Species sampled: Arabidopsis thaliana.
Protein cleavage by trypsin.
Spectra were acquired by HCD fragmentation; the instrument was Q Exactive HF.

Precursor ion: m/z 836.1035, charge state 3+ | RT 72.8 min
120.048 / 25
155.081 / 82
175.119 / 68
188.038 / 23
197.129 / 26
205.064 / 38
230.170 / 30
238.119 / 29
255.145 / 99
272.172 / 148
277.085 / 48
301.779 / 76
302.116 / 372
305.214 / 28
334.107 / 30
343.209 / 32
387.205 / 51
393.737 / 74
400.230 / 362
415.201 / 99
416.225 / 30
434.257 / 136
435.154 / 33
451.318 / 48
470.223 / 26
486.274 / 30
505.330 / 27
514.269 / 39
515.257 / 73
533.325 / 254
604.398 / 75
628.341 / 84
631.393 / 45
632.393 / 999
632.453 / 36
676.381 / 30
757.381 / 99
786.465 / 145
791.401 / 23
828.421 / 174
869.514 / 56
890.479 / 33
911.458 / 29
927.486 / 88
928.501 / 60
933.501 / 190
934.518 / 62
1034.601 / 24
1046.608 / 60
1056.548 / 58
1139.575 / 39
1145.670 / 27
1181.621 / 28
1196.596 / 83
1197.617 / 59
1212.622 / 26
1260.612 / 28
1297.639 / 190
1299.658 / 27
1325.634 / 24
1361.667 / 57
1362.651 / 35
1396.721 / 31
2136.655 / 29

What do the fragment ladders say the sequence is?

Precursor (3+) at m/z 836.1035: neutral mass 2505.289 Da.

The y ladder begins at 19.018 (water plus a proton) and is read from the C-terminus:
y1 175.119: +156.101 = R
y2 272.172: +97.053 = P
y3 343.209: +71.037 = A
y4 400.230: +57.021 = G
y5 515.257: +115.027 = D
y6 628.341: +113.084 = L/I
y7 757.381: +129.040 = E
y8 828.421: +71.040 = A
y9 927.486: +99.065 = V
How far from the last y ion to MH+? 1578.81 = a gap of unknown composition

Stepping through the b ions from the N-terminus, beginning from a proton (1.007):
b1 434.257: +433.250 = E with the terminal +304.21
b2 533.325: +99.068 = V
b3 632.393: +99.068 = V
b5 786.465: +154.072 = a gap that may be G + P (this step gives no order)
b6 933.501: +147.036 = M(+15.99)

Across the two ladders, b 933.501 to the complement of y 927.486: 646.32 = a gap of unknown composition

Together the steps give [TMTpro]-EVV<gap 154.072>M[Oxidation]<gap 646.32>VAELDGAPR, with each open stretch written as its mass. L = Leu or Ile.

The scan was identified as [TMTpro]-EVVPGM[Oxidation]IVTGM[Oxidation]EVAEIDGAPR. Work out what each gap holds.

PG accounts for the 154.072 gap (calc. 154.074).
IVTGM[Oxidation]E accounts for the 646.32 gap (calc. 646.300).
Peptide mass: 2505.278 Da (calculated).

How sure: 0.99
Fragment assignments: 175.119 = y1 +R, 272.172 = y2 +P, 343.209 = y3 +A, 400.230 = y4 +G, 515.257 = y5 +D, 628.341 = y6 +I, 757.381 = y7 +E, 828.421 = y8 +A, 927.486 = y9 +V, 434.257 = b1 +[TMTpro]-E, 533.325 = b2 +V, 632.393 = b3 +V, 786.465 = b5 +PG, 933.501 = b6 +M[Oxidation], 255.145 = y2-NH3, 1139.575 = y11-CH4SO, 1196.596 = y12-CH4SO, 1297.639 = y13-CH4SO, 505.330 = a2, 604.398 = a3, 155.081 = PG internal, 197.129 = VP internal, 205.064 = GM[Oxidation] internal, 277.085 = M[Oxidation]E internal, 302.116 = PGM[Oxidation] internal, 334.107 = GM[Oxidation]E internal, 415.201 = PGM[Oxidation]I internal, 435.154 = TGM[Oxidation]E internal, 514.269 = PGM[Oxidation]IV internal, 305.214 = tag ion